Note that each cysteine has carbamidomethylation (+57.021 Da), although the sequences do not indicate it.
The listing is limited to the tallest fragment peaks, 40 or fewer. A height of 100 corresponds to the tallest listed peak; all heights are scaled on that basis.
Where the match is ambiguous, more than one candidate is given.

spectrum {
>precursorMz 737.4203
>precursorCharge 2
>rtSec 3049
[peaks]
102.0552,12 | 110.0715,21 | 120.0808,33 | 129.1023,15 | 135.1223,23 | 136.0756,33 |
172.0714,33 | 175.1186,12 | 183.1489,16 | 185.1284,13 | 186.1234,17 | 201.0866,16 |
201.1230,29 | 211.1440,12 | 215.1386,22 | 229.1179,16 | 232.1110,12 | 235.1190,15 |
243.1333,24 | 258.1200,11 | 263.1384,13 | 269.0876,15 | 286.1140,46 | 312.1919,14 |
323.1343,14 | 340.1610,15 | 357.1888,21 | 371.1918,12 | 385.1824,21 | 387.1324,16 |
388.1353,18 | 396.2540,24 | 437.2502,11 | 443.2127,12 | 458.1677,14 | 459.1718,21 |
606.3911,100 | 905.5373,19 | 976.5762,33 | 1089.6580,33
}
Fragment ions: 396.2540 [y4+], 606.3911 [y6+ +PI], 905.5373 [y9+ +DAI], 976.5762 [y10+ +A], 1089.6580 [y11+ +L], 172.0714 [b2+ +GN], 286.1140 [b3+ +N], 385.1824 [b4+ +V], 135.1223 [y1-H2O+], 269.0876 [b3-NH3+], 258.1200 [a3+], 357.1888 [a4+], 312.1919 [int(PIT)], 371.1918 [int(LADA)]
Proposed peptide: GNNVLADAIPITAAK(+6) (confidence 0.99)
Theoretical neutral mass: 1472.8294 Da
Error: -2.3 ppm
Bond coverage: 7 of 14
Organism: Mus musculus
Neutral mass: 1472.826 Da
Residues the ladder does not order: G1-N2, D7-I9, P10-I11, T12-K15

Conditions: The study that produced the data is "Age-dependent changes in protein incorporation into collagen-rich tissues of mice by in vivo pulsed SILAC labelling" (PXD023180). The analysed material came from Mus musculus. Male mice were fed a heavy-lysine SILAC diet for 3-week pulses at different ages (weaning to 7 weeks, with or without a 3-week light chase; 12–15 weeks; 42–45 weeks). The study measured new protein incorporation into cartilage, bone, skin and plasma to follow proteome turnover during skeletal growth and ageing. The sample: treatment: pulsed SILAC heavy lysine diet. Protein digestion was performed with trypsin. For these spectra the fragmentation method was HCD.